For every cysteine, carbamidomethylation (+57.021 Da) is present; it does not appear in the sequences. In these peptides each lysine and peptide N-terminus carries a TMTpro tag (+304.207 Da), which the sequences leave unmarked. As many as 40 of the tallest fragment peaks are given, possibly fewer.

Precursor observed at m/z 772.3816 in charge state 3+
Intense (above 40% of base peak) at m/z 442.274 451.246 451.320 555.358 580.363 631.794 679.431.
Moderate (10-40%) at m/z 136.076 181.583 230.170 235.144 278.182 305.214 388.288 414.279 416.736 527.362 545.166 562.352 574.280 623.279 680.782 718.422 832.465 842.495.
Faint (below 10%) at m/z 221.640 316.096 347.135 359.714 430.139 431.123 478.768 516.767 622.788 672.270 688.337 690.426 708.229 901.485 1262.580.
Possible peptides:
1. HIYNS(ph)MDDLYVEK [0.99]
Modified residues: phosphorylation on S5; Molecular formula: C88[13C]14H158N19[15N]4O33PS; Monoisotopic mass: 2314.1202 Da; Taxon: Plasmodium falciparum; Observed mass: 2314.123 Da
Annotation: 442.27 [b1], 631.79 [b8-H3PO4²⁺], 580.36 [y2], 555.36 [b2], 451.32 [y1], 679.43 [y3], 451.25 [b5-H3PO4²⁺], 718.42 [b3], 136.08 [immonium Y], 680.78 [b8²⁺], 842.50 [y4], 574.28 [b7-H3PO4²⁺], 416.74 [b4²⁺], 305.21 [whole tag], 414.28 [a1], 832.47 [b4], 527.36 [a2], 562.35 [y2-H2O], 278.18 [b2²⁺], 1262.58 [b8-H3PO4], 359.71 [b3²⁺], 516.77 [b6-H3PO4²⁺], 901.49 [b5-H3PO4], 690.43 [a3], 221.64 [b1²⁺], 672.27 [b8-NH3²⁺], 688.34 [b9-H3PO4²⁺]

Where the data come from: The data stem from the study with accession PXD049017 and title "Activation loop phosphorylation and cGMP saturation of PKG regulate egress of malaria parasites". Source species: Plasmodium falciparum 3D7. Sample conditions: strain: 3D7; material: schizonts; treatment: compound 2 for 2 h then washout for 15 min; extract: phosphopeptides (SMOAC TiO2 and Fe-NTA), high pH reversed-phase fraction; tmt mix: PKG-GFP control, pkg T695A and pkg T695E lines (rapamycin treated), 3 biological x 2 technical replicates; fraction: 4. Digestion protease: trypsin. The instrument in this experiment was Orbitrap Eclipse; ions were fragmented by HCD.